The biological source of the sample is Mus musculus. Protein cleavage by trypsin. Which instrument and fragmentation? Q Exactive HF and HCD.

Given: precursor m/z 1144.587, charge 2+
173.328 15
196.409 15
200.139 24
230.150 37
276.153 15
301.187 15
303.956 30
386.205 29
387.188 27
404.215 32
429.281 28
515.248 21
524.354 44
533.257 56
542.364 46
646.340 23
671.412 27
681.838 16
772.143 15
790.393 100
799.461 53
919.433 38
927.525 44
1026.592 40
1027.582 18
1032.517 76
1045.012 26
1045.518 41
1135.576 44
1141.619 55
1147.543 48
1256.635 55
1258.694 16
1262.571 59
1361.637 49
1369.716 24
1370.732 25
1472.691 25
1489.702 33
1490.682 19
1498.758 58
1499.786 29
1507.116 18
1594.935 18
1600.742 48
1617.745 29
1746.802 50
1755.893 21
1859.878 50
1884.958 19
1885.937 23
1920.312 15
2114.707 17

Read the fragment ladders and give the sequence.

Neutral mass 2287.159 Da (precursor m/z 1144.587, 2+).

Take water plus a proton (19.018) as the start and read the y series from the C-terminus:
y2 276.153: +257.135 = perhaps A + W, or E + K, or R + T (order unknown)
y3 404.215: +128.062 = Q
y4 533.257: +129.042 = E
y5 646.340: +113.083 = L/I
y7 790.393: +144.053 = perhaps G + S (order unknown)
y8 919.433: +129.040 = E
y9 1032.517: +113.084 = L/I
y10 1147.543: +115.026 = D
y11 1262.571: +115.028 = D
y12 1361.637: +99.066 = V
y13 1489.702: +128.065 = Q
y14 1617.745: +128.043 = Q
y15 1746.802: +129.057 = E
y16 1859.878: +113.076 = L/I
Remaining mass between the last y ion and MH+: 428.29 = a gap of unknown composition

Beginning at a proton (1.007), read the b ions from the N-terminus:
b2 200.139: +199.132 = perhaps A + K (order unknown)
b3 301.187: +101.048 = T
b4 429.281: +128.094 = K
b5 542.364: +113.083 = L/I
b6 671.412: +129.048 = E
b7 799.461: +128.049 = Q
b8 927.525: +128.064 = Q
b9 1026.592: +99.067 = V
b10 1141.619: +115.027 = D
b11 1256.635: +115.016 = D
b12 1369.716: +113.081 = L/I
b13 1498.758: +129.042 = E
b(n) 1755.893: +257.135 = perhaps A + W, or E + K, or R + T (order unknown)

What the steps support is {199.132}TKLEQQVDDLE{144.053}LEQ{257.135}; they leave the rest open. Each L may be isoleucine.

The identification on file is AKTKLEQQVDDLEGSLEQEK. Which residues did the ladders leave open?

- AK: calculated 199.132, observed 199.132
- GS: calculated 144.053, observed 144.053
- EK: calculated 257.138, observed 257.135
Its calculated mass is 2287.154 Da, and the precursor gives 2287.159.

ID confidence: 99%
Interpreted peaks: 200.139 = b2, 230.150 = internal KT, 276.153 = y2, 301.187 = b3, 386.205 = y3-H2O, 387.188 = y3-NH3, 404.215 = y3, 429.281 = b4, 515.248 = y4-H2O, 524.354 = b5-H2O, 533.257 = y4, 542.364 = b5, 646.340 = y5, 671.412 = b6, 790.393 = y7, 799.461 = b7, 919.433 = y8, 927.525 = b8, 1026.592 = b9, 1032.517 = y9, 1045.012 = y18^2+, 1045.518 = y18^2+ 13C, 1135.576 = prec-H2O^2+, 1141.619 = b10, 1147.543 = y10, 1256.635 = b11, 1262.571 = y11, 1361.637 = y12, 1369.716 = b12, 1472.691 = y13-NH3, 1489.702 = y13, 1498.758 = b13, 1600.742 = y14-NH3, 1617.745 = y14, 1746.802 = y15, 1755.893 = b16, 1859.878 = y16, 1884.958 = b17